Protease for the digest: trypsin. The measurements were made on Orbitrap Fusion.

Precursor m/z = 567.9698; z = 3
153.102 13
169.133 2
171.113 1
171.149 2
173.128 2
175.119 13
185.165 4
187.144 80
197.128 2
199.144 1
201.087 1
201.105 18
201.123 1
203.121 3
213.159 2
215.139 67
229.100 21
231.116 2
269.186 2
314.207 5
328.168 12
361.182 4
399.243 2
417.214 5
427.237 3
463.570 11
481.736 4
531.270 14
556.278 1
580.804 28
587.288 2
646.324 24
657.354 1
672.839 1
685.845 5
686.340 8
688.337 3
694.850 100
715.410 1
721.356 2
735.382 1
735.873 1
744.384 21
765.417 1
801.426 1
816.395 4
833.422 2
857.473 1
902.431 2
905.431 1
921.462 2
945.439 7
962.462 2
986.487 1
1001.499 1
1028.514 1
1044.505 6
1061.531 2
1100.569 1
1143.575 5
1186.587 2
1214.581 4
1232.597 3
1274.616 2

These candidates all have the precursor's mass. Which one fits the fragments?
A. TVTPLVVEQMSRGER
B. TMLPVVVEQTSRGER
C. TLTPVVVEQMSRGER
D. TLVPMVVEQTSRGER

D, which is TLVPMVVEQTSRGER. Match counts for b and y ions: 3 for A, 9 for B, 4 for C and 14 for D.

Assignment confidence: near certain, 99%
What each peak is: {"175.119": "y1+", "361.182": "y3+", "833.422": "y7+", "417.214": "y7++", "962.462": "y8+", "481.736": "y8++", "1061.531": "y9+", "531.270": "y9++", "580.804": "y10++", "646.324": "y11++", "694.850": "y12++", "463.570": "y12+++", "744.384": "y13++", "215.139": "b2+", "314.207": "b3+", "587.288": "y5-NH3+", "688.337": "y6-NH3+", "816.395": "y7-NH3+", "945.439": "y8-NH3+", "1044.505": "y9-NH3+", "1143.575": "y10-NH3+", "1274.616": "y11-NH3+", "685.845": "y12-H2O++", "686.340": "y12-NH3++", "735.382": "y13-H2O++", "735.873": "y13-NH3++", "197.128": "b2-H2O+", "187.144": "a2+", "171.149": "int(VV-CO)", "185.165": "int(LV-CO)", "199.144": "int(VV)", "201.105": "int(PM-CO)", "203.121": "int(MV-CO)", "213.159": "int(LV)", "229.100": "int(PM)", "231.116": "int(MV)", "328.168": "int(VPM)", "427.237": "int(VPMV)", "556.278": "int(PMVVE)"}